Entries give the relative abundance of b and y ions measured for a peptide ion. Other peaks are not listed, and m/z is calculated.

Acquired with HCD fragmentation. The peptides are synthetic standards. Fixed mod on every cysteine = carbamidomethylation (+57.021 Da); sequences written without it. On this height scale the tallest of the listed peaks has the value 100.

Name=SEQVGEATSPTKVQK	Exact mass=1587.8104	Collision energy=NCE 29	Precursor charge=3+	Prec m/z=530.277
m/z (Th)  Height  assignment
147.113  13  y1
217.082  51  b2
275.171  3  y2
345.140  35  b3
350.721  11  y6++
374.240  3  y3
394.237  5  y7++
444.209  8  b4
444.761  3  y8++
480.280  15  y9++
544.801  6  y10++
573.312  100  y11++
608.296  8  b12++
622.846  73  y12++
686.875  72  y13++
700.435  23  y6
701.310  4  b7
787.467  9  y7
888.515  7  y8
959.552  5  y9
1145.616  6  y11
//

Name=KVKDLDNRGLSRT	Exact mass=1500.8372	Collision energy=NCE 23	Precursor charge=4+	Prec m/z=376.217
m/z (Th)  Height  assignment
120.066  1  y1
178.636  1  b3++
228.171  6  b2
236.150  7  b4++
292.692  3  b5++
306.830  1  y8+++
323.854  1  b8+++
344.525  7  y9+++
345.206  4  y6++
350.205  10  b6++
356.266  3  b3
363.199  12  y3
382.867  2  y10+++
402.228  82  y7++
407.227  1  b7++
425.565  28  y11+++
458.588  100  y12+++
459.741  90  y8++
471.293  3  b4
476.283  2  y4
516.283  38  y9++
533.304  3  y5
573.797  36  y10++
637.844  7  y11++
//

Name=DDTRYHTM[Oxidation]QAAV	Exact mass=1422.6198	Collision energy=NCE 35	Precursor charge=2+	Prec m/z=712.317
m/z (Th)  Height  assignment
118.086  4  y1
189.123  7  y2
231.061  3  b2
388.219  3  y4
394.670  13  b6++
445.194  31  b7++
488.210  15  b4
518.711  51  b8++
535.254  1  y5
582.741  100  b9++
597.290  3  y10++
618.259  57  b10++
651.273  9  b5
653.778  15  b11++
773.361  2  y7
788.332  36  b6
889.380  10  b7
1036.415  9  b8
1164.474  2  b9
1235.511  1  b10
//

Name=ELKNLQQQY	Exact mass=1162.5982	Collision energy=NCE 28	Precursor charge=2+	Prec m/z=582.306
m/z (Th)  Height  assignment
182.081  100  y1
243.134  23  b2
310.140  58  y2
363.711  5  b6++
371.229  9  b3
427.740  20  b7++
438.198  29  y3
485.272  17  b4
491.769  15  b8++
566.257  16  y4
598.356  44  b5
679.341  6  y5
726.414  67  b6
793.384  5  y6
854.473  56  b7
921.479  67  y7
982.532  17  b8
//

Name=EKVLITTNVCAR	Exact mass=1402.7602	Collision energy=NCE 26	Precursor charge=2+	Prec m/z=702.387
m/z (Th)  Height  assignment
175.119  4  y1
258.145  23  b2
357.213  44  b3
406.187  5  y3
470.297  23  b4
583.381  16  b5
619.298  11  y5
720.346  27  y6
821.393  100  y7
934.477  54  y8
1047.562  66  y9
1146.630  44  y10
//

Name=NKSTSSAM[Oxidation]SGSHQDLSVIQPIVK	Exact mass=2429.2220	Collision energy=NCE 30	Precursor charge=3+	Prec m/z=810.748
m/z (Th)  Height  assignment
147.113  31  y1
243.145  38  b2
246.181  23  y2
330.177  22  b3
456.318  71  y4
596.257  9  b12++
660.286  12  b13++
697.461  13  y6
717.799  22  b14++
774.341  12  b15++
804.441  17  y15++
817.857  11  b16++
867.392  22  b17++
883.561  13  y8
956.993  21  y18++
987.963  23  b19++
996.645  9  y9
1000.510  18  y19++
1051.033  29  y20++
1094.549  100  y21++
1111.672  13  y10
1239.731  13  y11
//

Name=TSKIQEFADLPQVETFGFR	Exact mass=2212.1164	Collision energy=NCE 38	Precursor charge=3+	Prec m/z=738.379
m/z (Th)  Height  assignment
175.119  33  y1
189.087  8  b2
317.182  14  b3
322.187  6  y2
344.187  2  b6++
379.209  25  y3
417.721  4  b7++
428.222  5  y7++
430.266  26  b4
453.240  1  b8++
510.753  5  b9++
526.277  25  y4
540.777  26  y9++
558.325  14  b5
627.325  66  y5
687.367  22  b6
756.367  84  y6
834.436  10  b7
855.436  100  y7
905.473  6  b8
983.495  39  y8
1020.500  33  b9
1080.547  91  y9
1133.584  9  b10
1193.631  4  y10
1308.658  3  y11
//

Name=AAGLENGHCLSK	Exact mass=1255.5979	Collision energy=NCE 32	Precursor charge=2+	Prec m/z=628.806
m/z (Th)  Height  assignment
143.081  32  b2
147.113  21  y1
200.103  78  b3
234.145  43  y2
313.187  16  b4
347.229  14  y3
408.195  11  y7++
442.230  6  b5
455.695  2  b9++
472.716  18  y8++
507.260  36  y4
529.258  23  y9++
557.769  84  y10++
593.288  44  y11++
644.318  22  y5
701.340  47  y6
750.353  10  b8
815.383  83  y7
910.384  13  b9
944.425  100  y8
1023.468  11  b10
1057.510  11  y9
1110.500  6  b11
1114.531  48  y10
1185.568  2  y11
//

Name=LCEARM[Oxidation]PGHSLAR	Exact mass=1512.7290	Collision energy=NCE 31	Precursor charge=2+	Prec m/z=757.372
m/z (Th)  Height  assignment
175.119  88  y1
246.156  10  y2
274.122  18  b2
359.240  10  y3
403.165  13  b3
446.272  10  y4
534.739  12  b9++
556.293  92  y10++
578.255  25  b10++
583.331  11  y5
620.814  12  y11++
630.303  35  b5
670.316  19  b12++
737.405  100  y7
777.338  15  b6
884.441  13  y8
1339.625  21  b12
//

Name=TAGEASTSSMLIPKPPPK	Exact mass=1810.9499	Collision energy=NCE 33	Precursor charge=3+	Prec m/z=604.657
m/z (Th)  Height  assignment
147.113  5  y1
173.092  35  b2
230.114  12  b3
244.166  8  y2
332.213  5  y6++
341.218  16  y3
359.156  5  b4
430.193  2  b5
438.271  100  y4
566.366  2  y5
597.849  2  y11++
663.419  73  y6
691.889  5  y13++
727.408  5  y14++
776.503  23  y7
820.440  6  y16++
889.587  21  y8
923.378  2  b10
1020.627  9  y9
1107.659  9  y10
1194.692  9  y11
1295.739  4  y12
//

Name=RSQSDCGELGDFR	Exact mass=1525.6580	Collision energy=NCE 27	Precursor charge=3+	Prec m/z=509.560
m/z (Th)  Height  assignment
122.574  1  b2++
175.119  3  y1
186.603  1  b3++
219.111  1  y3++
244.140  3  b2
287.633  5  b5++
304.164  14  y5++
322.187  65  y2
367.648  3  b6++
372.199  13  b3
396.159  4  b7++
437.214  11  y3
459.231  9  b4
460.680  9  b8++
477.211  4  y8++
494.236  100  y4
517.222  1  b9++
574.258  42  b5
607.320  78  y5
734.289  25  b6
736.362  13  y6
791.310  36  b7
793.384  24  y7
920.353  78  b8
953.415  4  y8
//